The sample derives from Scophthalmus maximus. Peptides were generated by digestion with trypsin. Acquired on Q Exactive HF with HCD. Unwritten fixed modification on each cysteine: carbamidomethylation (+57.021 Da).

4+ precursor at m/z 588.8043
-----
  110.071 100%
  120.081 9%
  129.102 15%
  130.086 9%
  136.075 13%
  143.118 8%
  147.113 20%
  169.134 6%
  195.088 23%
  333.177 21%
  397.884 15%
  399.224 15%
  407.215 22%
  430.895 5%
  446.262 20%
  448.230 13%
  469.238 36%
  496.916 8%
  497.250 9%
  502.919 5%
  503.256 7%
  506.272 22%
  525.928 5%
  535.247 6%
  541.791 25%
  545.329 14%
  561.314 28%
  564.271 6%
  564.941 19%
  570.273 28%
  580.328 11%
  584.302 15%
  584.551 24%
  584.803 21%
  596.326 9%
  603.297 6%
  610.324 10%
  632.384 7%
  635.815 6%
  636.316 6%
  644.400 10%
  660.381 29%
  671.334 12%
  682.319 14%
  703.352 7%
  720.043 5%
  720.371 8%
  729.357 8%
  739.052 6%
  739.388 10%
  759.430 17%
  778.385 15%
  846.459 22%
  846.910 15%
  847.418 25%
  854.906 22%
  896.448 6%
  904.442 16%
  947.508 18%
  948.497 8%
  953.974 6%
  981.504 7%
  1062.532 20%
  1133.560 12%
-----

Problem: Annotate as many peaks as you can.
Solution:
- 110.071: imm(H)
- 129.102: y1-H2O
- 130.086: y1-NH3
- 147.113: y1
- 195.088: b2
- 333.177: y3
- 399.224: b8^2
- 407.215: b12^3
- 430.895: b13^3
- 446.262: y4
- 448.230: b5
- 469.238: b14^3
- 502.919: b15^3
- 503.256: b15^3 M+1
- 506.272: b10^2
- 541.791: b11^2
- 545.329: y5
- 561.314: b6
- 564.941: y16^3
- 570.273: b17^3
- 584.302: precursor-H2O^4
- 584.551: precursor-NH3^4
- 584.803: precursor-NH3^4 M+1
- 603.297: b18^3
- 610.324: b12^2
- 632.384: a7
- 635.815: y12^2
- 636.316: b19^3
- 644.400: y6
- 660.381: b7
- 671.334: y13^2
- 703.352: b14^2
- 720.043: y21^3
- 720.371: y21^3 M+1
- 739.052: y22^3
- 739.388: y22^3 M+1
- 759.430: y7
- 778.385: y15^2
- 846.459: y8
- 846.910: y16^2
- 847.418: y16^2 M+1
- 854.906: b17^2
- 896.448: y17^2
- 904.442: b18^2
- 947.508: y9
- 953.974: b19^2
- 981.504: y19^2
- 1062.532: y10
- 1133.560: y11

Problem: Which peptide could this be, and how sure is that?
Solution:
1. HGPVGLVHVDAHADTSDVVLGEK (prob. 0.99)

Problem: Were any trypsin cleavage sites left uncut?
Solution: Zero missed sites.